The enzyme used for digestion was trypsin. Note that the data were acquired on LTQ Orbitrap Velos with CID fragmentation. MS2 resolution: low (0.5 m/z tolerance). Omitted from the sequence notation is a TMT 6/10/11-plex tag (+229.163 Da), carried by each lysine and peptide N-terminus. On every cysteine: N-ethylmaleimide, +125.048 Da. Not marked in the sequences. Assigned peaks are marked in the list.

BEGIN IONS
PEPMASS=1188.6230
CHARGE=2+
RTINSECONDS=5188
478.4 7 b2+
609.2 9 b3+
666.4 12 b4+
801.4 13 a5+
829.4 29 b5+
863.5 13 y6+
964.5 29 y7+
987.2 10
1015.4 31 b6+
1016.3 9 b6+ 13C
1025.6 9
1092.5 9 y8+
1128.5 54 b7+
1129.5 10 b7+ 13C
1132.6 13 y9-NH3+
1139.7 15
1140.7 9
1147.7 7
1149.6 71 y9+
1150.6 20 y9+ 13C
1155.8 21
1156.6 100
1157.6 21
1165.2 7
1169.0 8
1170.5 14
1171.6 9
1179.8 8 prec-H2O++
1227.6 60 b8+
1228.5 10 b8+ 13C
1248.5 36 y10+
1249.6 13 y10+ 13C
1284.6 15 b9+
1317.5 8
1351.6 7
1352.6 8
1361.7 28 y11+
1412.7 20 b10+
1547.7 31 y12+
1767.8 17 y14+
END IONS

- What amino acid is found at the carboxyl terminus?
  That is lysine (K).

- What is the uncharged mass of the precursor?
  2375.231 Da, which is the difference m/z − 1.00728 multiplied by 2.

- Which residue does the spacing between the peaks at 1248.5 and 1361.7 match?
  Delta = 113.2; match: leucine or isoleucine (L/I) (residue mass 113.1).

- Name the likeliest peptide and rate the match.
  1) TFMGYWIVGQTGNGMQK	confident, 99%

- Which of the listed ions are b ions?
  b2, b3, b4, b5, b6, b7, b8, b9 and b10.

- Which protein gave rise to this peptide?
  von Willebrand factor A domain-containing protein 8 (Vwa8, Q8CC88), residues 1045 to 1061.